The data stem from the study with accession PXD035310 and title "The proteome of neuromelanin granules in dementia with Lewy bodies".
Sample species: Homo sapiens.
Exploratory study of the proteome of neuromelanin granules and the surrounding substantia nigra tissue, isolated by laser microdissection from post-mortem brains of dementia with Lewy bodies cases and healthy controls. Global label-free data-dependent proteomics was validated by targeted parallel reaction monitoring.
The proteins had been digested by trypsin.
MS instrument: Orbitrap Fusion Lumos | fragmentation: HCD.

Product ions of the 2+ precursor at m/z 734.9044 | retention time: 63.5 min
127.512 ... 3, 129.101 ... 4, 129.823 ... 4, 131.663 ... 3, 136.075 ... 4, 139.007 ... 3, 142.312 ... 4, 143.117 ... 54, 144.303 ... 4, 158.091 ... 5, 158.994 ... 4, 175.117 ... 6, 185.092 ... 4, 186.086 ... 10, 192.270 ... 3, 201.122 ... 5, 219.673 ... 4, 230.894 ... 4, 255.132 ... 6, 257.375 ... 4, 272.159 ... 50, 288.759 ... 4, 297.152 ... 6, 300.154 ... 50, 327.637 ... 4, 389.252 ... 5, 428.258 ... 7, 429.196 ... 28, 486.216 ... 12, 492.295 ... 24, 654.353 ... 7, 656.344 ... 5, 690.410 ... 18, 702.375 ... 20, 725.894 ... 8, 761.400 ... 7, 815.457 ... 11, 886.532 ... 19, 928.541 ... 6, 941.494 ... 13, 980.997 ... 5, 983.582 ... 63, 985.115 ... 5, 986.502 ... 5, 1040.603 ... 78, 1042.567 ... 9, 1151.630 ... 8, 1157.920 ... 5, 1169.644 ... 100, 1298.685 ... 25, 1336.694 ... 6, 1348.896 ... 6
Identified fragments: 143.117: a1 | 158.091: y1-NH3 | 175.117: y1 | 201.122: internal-VT | 272.159: a2 | 300.154: b2 | 389.252: y3 | 429.196: b3 | 486.216: b4 | 492.295: y9++ | 690.410: y6 | 725.894: precursor-H2O++ | 886.532: y8 | 983.582: y9 | 1040.603: y10 | 1151.630: y11-H2O | 1169.644: y11 | 1298.685: y12
First choice: (+57.02)-LEEGPPVTTVLTR
Assignment confidence: more likely than not
Other candidates: none found
Precursor neutral mass: 1467.794 Da